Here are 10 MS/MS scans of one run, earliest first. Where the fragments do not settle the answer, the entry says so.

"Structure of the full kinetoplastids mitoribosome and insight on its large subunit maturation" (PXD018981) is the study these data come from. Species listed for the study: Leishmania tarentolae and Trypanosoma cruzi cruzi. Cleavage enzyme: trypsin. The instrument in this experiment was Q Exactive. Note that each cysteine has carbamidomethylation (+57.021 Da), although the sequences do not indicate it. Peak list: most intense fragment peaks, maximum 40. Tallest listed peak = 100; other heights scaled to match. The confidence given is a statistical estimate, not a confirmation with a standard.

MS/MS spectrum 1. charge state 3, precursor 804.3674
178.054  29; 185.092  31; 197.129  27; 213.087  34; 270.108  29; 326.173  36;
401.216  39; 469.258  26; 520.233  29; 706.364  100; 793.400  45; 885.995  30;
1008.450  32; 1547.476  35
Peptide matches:
- ETGSSASGDRDVPVEMSPAHPER	0.60
Fragment annotation: y(6) (706.364), y(7) (793.400), y(3) (401.216), int(PVE) (326.173), b(2)-18 (213.087), int(SP) (185.092), b(3)-18 (270.108), int(VP) (197.129)

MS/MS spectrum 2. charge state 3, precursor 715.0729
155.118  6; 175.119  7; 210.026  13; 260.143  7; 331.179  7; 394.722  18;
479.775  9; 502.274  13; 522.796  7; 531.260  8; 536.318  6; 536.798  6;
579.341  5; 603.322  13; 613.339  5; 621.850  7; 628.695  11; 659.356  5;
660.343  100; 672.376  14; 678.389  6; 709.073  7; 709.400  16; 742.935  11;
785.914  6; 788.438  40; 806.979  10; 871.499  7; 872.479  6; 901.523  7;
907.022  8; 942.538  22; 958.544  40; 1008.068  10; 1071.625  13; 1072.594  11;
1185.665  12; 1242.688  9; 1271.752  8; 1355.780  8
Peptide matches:
- LHISHSLLIPVQTVGMELR	0.60
Fragment annotation: b(7) (788.438), b(7)^2 (394.722), parent-17^3 (709.400), y(11) (1242.688), y(4)-17 (531.260), y(12) (1355.780), y(1) (175.119), y(11)^2 (621.850), b(8) (901.523), parent-18^3 (709.073), y(12)^2 (678.389), y(11)-17^2 (613.339)

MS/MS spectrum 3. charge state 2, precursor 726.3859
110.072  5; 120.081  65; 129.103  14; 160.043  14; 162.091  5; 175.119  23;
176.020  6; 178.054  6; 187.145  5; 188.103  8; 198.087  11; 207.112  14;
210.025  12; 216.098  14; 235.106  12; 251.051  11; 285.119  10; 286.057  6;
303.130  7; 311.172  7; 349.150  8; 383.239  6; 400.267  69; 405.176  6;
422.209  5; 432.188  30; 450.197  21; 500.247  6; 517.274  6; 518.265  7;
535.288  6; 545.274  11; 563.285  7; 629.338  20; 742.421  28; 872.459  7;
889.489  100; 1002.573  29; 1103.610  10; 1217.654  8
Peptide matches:
- FSNTIFINDPKR	0.99
PTMs: none
Calculated monoisotopic mass: 1450.7569 Da
Error: +0.3 ppm
Share of listed intensity explained: 81%
From protein: Enoyl-CoA hydratase/isomerase domain-containing protein (LtaPh_3633800, A0A640KUU3)
Residues whose order the peaks leave open: F1-S2, N8-D9, P10-K11
Fragment annotation: y(7) (889.489), y(3) (400.267), Imm-F (120.081), b(4)-18 (432.188), y(8) (1002.573), y(6) (742.421), y(1) (175.119), b(4) (450.197), y(5) (629.338), int(NT) (216.098), a(2) (207.112), b(2) (235.106), b(5)-18 (545.274), int(NT-18) (198.087), int(SNT-18) (285.119), y(9) (1103.610), y(10) (1217.654), int(NT-28) (188.103), b(3) (349.150), int(SNT) (303.130), y(7)-17 (872.459), b(5) (563.285), a(5) (535.288), y(3)-17 (383.239)

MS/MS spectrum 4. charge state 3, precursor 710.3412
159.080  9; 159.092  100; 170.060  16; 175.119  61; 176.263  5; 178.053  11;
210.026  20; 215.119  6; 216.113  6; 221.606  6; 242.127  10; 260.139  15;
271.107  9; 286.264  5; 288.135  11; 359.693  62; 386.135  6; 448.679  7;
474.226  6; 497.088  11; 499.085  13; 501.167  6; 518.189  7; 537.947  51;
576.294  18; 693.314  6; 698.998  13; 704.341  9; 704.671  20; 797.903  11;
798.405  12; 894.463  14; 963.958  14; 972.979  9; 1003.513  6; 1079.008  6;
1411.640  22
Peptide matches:
- WTDDPIRFHQDNICRR	0.90
PTMs: only the fixed ones
Calculated monoisotopic mass: 2128.0021 Da
Error: -0.1 ppm
Share of listed intensity explained: 57%
From protein: Uncharacterized protein (LtaPh_3224700, A0A640KQ02)
Residues whose order the peaks leave open: W1-T2, P5-D11, N12-R15
Fragment annotation: Imm-W (159.092), y(5)^2 (359.693), y(1) (175.119), b(11) (1411.640), parent-17^3 (704.671), y(13)^3 (576.294), a(2) (260.139), y(12)-17^2 M+1 (798.405), b(2) (288.135), y(12)-17^2 (797.903), parent-18^3 (704.341), b(4) (518.189), y(3)-17 (474.226)

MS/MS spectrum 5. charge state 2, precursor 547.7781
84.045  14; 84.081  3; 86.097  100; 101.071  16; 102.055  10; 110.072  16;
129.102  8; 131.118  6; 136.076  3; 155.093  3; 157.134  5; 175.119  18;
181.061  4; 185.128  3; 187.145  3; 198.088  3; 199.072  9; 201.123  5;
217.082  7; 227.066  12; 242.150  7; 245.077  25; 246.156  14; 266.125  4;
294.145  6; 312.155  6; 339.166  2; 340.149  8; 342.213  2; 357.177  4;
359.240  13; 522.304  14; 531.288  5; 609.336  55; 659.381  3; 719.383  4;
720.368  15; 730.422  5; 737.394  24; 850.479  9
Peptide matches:
- EDLQSYLAR	0.99
PTMs: none
Calculated monoisotopic mass: 1093.5404 Da
Error: +1.1 ppm
Share of listed intensity explained: 81%
From protein: Uncharacterized protein (LtaPh_3224700, A0A640KQ02)
Residues whose order the peaks leave open: E1-D2
Fragment annotation: Imm-L/I (86.097), y(5) (609.336), b(2) (245.077), y(6) (737.394), y(1) (175.119), Imm-Q (101.071), y(6)-17 (720.368), y(4) (522.304), Imm-E-18 (84.045), y(2) (246.156), y(3) (359.240), b(2)-18 (227.066), a(1) (102.055), y(7) (850.479), b(3)-18 (340.149), int(LQ) (242.150), a(2) (217.082), int(LA-28) (157.134), int(DLQ) (357.177), y(6)-18 (719.383), int(LA) (185.128), Imm-Y (136.076), y(3)-17 (342.213)

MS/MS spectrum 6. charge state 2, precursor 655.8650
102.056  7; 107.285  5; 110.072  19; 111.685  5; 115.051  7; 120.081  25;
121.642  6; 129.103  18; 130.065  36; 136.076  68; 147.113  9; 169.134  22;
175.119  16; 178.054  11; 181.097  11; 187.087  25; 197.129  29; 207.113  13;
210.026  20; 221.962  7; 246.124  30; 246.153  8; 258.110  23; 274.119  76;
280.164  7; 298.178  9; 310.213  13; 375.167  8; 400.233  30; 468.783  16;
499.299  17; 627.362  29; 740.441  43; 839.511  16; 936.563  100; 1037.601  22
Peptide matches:
- SWTPVLQVPQR	0.99
PTMs: none
Calculated monoisotopic mass: 1309.7143 Da
Error: +0.9 ppm
Share of listed intensity explained: 60%
From protein: Uncharacterized protein (LtaPh_0801200, A0A640KAH6)
Residues whose order the peaks leave open: S1-W2, P9-Q10
Fragment annotation: y(8) (936.563), b(2) (274.119), y(6) (740.441), a(2) (246.124), y(3) (400.233), y(5) (627.362), int(PV) (197.129), int(PV-28) (169.134), y(9) (1037.601), y(4) (499.299), y(7) (839.511), y(8)^2 (468.783), y(1) (175.119), int(PVL) (310.213), int(TPV) (298.178), b(3) (375.167), int(TPV-18) (280.164)

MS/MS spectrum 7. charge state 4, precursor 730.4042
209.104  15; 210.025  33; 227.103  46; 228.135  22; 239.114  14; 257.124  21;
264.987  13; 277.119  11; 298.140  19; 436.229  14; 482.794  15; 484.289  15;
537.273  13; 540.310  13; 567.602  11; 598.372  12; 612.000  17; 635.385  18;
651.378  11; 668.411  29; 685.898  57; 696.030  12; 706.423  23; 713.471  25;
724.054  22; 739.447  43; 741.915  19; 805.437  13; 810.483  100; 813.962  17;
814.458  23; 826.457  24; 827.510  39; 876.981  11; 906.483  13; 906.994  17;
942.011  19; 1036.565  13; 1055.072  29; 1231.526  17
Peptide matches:
- KAGVGALAAAPEAGQQQPSNALLPYALRR	0.90
PTMs: none
Calculated monoisotopic mass: 2917.5886 Da
Error: -0.3 ppm
Share of listed intensity explained: 55%
From protein: Uncharacterized protein (LtaPh_1911500, A0A640KEZ5)
Residues whose order the peaks leave open: K1-A6, L7-A8, P11-E12, G14-Q15, P18-R29
Fragment annotation: b(10) (810.483), y(12)^2 (685.898), int(PE) (227.103), b(9) (739.447), y(19)^2 (1055.072), b(8) (668.411), y(14)^2 M+1 (814.458), int(AGV) (228.135), int(QQ) (257.124), int(APE) (298.140), y(17)^2 (942.011), y(14)^2 (813.962), b(6) (484.289), y(14)-17^2 (805.437), y(16)^2 (906.483), b(12) (1036.565), b(8)-17 (651.378)

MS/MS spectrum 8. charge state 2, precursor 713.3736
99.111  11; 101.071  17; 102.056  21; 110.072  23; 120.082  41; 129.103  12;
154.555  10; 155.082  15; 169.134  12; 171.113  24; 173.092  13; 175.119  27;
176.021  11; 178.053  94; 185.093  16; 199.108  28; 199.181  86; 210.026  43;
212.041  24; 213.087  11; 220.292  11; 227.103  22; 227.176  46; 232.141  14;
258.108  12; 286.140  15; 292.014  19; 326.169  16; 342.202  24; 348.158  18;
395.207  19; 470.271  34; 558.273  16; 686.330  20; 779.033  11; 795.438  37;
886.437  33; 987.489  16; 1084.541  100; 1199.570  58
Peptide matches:
- ILDPTSLQYYGR	0.99
PTMs: none
Calculated monoisotopic mass: 1424.7300 Da
Error: +1.9 ppm
Share of listed intensity explained: 54%
From protein: Uncharacterized protein (LtaPh_0801200, A0A640KAH6)
Residues whose order the peaks leave open: S6-L7
Fragment annotation: y(9) (1084.541), a(2) (199.181), y(10) (1199.570), b(2) (227.176), y(7) (886.437), int(PT) (199.108), y(1) (175.119), b(3) (342.202), int(PT-28) (171.113), y(5) (686.330), y(3) (395.207), Imm-Q (101.071), y(4) (558.273), int(DP-28) (185.093), y(8) (987.489), int(LDP) (326.169), int(PTS) (286.140), y(2) (232.141), int(DP) (213.087)

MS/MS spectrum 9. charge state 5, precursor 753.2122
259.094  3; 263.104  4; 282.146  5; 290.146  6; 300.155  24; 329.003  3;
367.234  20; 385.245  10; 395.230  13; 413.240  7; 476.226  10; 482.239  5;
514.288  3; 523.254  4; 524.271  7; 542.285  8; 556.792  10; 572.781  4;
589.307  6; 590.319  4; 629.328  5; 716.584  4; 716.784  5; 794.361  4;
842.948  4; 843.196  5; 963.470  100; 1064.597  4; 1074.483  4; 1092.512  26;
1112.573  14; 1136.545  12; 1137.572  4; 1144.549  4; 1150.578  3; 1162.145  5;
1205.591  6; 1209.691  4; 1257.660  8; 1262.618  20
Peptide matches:
- LAPIETSMRTEVLPVVIRPPTSYVPNHEVFLEK	0.60
Fragment annotation: y(9) (1112.573), y(9)^2 (556.792), b(10)-17^2 (542.285)
Likely also present: ELGLEPNYLWDR (2+), giving y(2) (290.146), b(3) (300.155), b(4) (413.240), y(3) (476.226), y(4) (589.307), y(7) (963.470), y(8) (1092.512), y(9) (1205.591), y(10) (1262.618)

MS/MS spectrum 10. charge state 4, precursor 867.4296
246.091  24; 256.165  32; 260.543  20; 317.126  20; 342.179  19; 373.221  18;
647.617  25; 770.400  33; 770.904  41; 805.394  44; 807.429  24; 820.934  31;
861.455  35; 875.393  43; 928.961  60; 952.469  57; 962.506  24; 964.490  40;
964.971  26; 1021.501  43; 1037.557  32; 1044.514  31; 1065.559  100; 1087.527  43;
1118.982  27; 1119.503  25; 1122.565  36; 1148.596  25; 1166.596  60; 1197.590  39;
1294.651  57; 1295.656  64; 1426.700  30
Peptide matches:
- GFPFREAFLTQMNASETPEVPPTRETIMNR	0.90
PTMs: none
Calculated monoisotopic mass: 3465.6809 Da
Error: +2.4 ppm
Share of listed intensity explained: 63%
From protein: Uncharacterized protein (LtaPh_3300100, A0A640KW45)
Residues whose order the peaks leave open: G1-A7, S15-E16, P18-R30
Fragment annotation: b(9) (1065.559), b(11) M+1 (1295.656), b(10) (1166.596), y(16)^2 (928.961), b(11) (1294.651), b(8) (952.469), b(7) (805.394), y(18)^2 (1021.501), y(13)^2 M+1 (770.904), y(17)^2 (964.490), y(10)-17 (1197.590), y(13)^2 (770.400), a(9) (1037.557), y(14)^2 (820.934), b(10)-18 (1148.596), int(MN) (246.091), int(MNA) (317.126)